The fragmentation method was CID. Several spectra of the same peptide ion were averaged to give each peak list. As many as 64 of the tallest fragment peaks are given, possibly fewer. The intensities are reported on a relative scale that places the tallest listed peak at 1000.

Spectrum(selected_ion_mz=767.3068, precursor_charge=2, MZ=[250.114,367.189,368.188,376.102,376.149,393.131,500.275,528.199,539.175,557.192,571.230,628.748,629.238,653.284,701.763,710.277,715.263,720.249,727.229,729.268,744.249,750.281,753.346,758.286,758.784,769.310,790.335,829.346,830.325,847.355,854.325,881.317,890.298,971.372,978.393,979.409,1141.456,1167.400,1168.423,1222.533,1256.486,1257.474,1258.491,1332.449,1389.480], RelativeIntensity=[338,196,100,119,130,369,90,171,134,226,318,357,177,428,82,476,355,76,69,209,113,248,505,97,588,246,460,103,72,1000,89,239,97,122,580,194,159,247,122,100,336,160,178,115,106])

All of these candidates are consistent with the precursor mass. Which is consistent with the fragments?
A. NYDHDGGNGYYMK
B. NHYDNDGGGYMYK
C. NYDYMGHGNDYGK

Answer: C

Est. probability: 0.99
What each peak is: 367.189 y3, 653.284 y6, 790.335 y7, 847.355 y8, 978.393 y9, 1141.456 y10, 571.230 y10^2, 1256.486 y11, 628.748 y11^2, 710.277 y12^2, 393.131 b3, 744.249 b6, 881.317 b7, 1167.400 b10, 829.346 y8-H2O, 830.325 y8-NH3, 701.763 y12-NH3^2, 376.102 b3-NH3, 539.175 b4-NH3, 727.229 b6-NH3, 250.114 a2, 758.286 prec-H2O^2, 758.784 prec-NH3^2, 368.188 y3 iso1, 979.409 y9 iso1, 1257.474 y11 iso1, 1258.491 y11 iso2